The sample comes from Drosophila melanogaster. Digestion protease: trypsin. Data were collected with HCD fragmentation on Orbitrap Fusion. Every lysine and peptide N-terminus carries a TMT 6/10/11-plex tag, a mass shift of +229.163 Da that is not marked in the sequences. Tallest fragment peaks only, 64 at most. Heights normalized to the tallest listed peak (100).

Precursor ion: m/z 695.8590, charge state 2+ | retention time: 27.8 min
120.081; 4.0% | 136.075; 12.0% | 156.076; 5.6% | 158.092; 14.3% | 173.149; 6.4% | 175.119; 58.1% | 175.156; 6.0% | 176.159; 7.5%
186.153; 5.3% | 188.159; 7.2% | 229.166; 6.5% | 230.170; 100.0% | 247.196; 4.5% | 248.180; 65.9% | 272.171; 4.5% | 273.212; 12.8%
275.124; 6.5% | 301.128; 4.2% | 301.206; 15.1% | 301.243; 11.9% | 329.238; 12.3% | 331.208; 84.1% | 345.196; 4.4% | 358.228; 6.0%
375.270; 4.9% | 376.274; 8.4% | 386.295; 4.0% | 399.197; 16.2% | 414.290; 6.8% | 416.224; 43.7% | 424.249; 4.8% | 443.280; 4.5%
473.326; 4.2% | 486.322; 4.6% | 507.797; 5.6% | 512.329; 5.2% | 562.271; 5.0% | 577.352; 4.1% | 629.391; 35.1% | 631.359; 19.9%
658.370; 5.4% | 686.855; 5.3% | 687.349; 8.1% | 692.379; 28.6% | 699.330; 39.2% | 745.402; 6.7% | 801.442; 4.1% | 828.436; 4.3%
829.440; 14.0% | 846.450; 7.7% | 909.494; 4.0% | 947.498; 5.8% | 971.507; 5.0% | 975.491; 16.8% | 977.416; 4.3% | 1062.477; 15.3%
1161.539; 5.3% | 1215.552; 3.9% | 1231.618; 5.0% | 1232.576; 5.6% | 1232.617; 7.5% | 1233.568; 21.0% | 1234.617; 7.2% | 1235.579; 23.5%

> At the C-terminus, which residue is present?
Arginine [R].

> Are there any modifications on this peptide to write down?
No, nothing to report.

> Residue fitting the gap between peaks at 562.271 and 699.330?
Between the peaks lies a gap of 137.059, matching histidine (H), for which the residue mass is 137.059.

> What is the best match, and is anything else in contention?
AIYDHHYSR
Estimated confidence: 95%

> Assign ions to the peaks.
tag ion (230.17); y1+ (175.12); y5+ (699.33); b4+ (692.38); b1+ (301.21); y1-NH3+ (158.09); b5+ (829.44); a1+ (273.21); immonium Y (136.08); b2+ (414.29); parent-H2O++ (686.86); y4+ (562.27); y7+ (977.42); b3+ (577.35); a5+ (801.44); a2+ (386.30)

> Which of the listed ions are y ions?
y1, y4, y5 and y7.

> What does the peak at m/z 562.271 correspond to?
It is y4+ at m/z 562.271: the last 4 residues (HYSR), charge 1+.

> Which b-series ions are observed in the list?
b1, b2, b3, b4 and b5.